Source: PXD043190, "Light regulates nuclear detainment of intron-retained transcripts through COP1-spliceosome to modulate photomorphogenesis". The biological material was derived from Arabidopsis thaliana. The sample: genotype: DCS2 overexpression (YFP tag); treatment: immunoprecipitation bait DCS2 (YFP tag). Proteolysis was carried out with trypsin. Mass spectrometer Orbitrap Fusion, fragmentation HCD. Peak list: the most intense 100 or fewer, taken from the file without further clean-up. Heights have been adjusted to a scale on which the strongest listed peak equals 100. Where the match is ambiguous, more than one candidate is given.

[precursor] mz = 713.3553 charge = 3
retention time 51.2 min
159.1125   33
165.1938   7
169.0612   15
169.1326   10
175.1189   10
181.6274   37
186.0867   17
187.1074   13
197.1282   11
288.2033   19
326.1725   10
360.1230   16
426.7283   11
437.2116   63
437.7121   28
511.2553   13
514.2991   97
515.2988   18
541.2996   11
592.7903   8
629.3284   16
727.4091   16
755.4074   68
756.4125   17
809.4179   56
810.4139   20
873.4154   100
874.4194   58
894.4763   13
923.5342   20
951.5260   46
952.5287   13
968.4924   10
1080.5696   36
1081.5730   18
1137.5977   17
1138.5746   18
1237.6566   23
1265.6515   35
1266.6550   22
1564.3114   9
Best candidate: SVSERPVPVEGQPM(+15.99)DPELR (0.99)
Calculated monoisotopic mass: 2137.0474 Da
Precursor mass error: -1.5 ppm
Bond coverage: 11 of 18
Observed mass: 2137.044 Da
Cleavage: one end was not made by the enzyme
Peak labels:
- 159.11: a2
- 169.13: int. PV-28
- 175.12: y1
- 186.09: int. GQ
- 187.11: b2
- 197.13: int. PV
- 288.20: y2
- 326.17: int. PVE
- 360.12: int. PM(+15.99)D
- 426.73: b8^2
- 437.21: y7^2
- 437.71: y7^2+i
- 511.26: int. PVEGQ
- 514.30: y4
- 515.30: y4+i
- 629.33: y5
- 727.41: a7
- 755.41: b7
- 756.41: b7+i
- 809.42: y7-64
- 810.41: y7-64+i
- 873.42: y7
- 874.42: y7+i
- 923.53: a9
- 951.53: b9
- 952.53: b9+i
- 1080.57: b10
- 1081.57: b10+i
- 1137.60: b11
- 1237.66: a12
- 1265.65: b12
- 1266.66: b12+i